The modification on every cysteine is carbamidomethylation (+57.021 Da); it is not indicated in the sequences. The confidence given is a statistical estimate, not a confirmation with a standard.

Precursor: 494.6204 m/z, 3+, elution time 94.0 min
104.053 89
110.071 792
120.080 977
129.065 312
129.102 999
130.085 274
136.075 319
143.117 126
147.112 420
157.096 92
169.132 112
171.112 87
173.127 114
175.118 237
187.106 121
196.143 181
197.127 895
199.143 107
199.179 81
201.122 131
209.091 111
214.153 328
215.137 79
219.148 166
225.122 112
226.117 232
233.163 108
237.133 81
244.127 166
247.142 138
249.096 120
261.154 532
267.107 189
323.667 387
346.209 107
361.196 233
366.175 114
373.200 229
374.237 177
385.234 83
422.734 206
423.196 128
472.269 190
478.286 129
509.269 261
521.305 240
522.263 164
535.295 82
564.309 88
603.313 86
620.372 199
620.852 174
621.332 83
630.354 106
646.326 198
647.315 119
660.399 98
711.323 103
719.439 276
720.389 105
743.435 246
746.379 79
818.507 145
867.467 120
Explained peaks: 110.071 = H immonium, 120.080 = F immonium, 129.102 = y1-H2O, 130.085 = y1-NH3, 143.117 = internal IG-CO, 147.112 = y1, 157.096 = internal GV, 171.112 = internal IG, 199.143 = internal VV, 214.153 = a2, 219.148 = internal VF-CO, 225.122 = b2-NH3, 237.133 = internal HV, 244.127 = y2-NH3, 247.142 = internal VF, 249.096 = internal EH-H2O, 261.154 = y2, 267.107 = internal EH, 323.667 = b6-H2O²⁺, 346.209 = internal VVF, 366.175 = internal VEH, 373.200 = b7-H2O²⁺, 374.237 = y3, 422.734 = b8-H2O²⁺, 423.196 = internal GVEH, 472.269 = b9-H2O²⁺, 478.286 = y8²⁺, 509.269 = b5-H2O, 521.305 = y4, 620.372 = y5, 620.852 = y11²⁺, 646.326 = b6-H2O, 647.315 = b6-NH3, 719.439 = y6, 746.379 = b7-NH3, 818.507 = y7
Candidate sequences:
1. QIGVEHVVVFINK - secure, 99%
Calculated mass: 1480.8402 Da; Backbone bonds with an ion: 9 of 12; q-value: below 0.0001; Protein: Elongation factor Tu (TUFM, A0A671VS84); Organism: Sparus aurata; Precursor neutral mass: 1480.839 Da; Residues whose order the peaks leave open: Q1-I2, G3-E5

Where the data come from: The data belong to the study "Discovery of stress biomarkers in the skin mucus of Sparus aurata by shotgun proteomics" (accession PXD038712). The sample comes from Sparus aurata. Conditions of this sample: material: skin mucus; treatment: hypoxia. Enzyme: trypsin. The spectra were recorded on Q Exactive.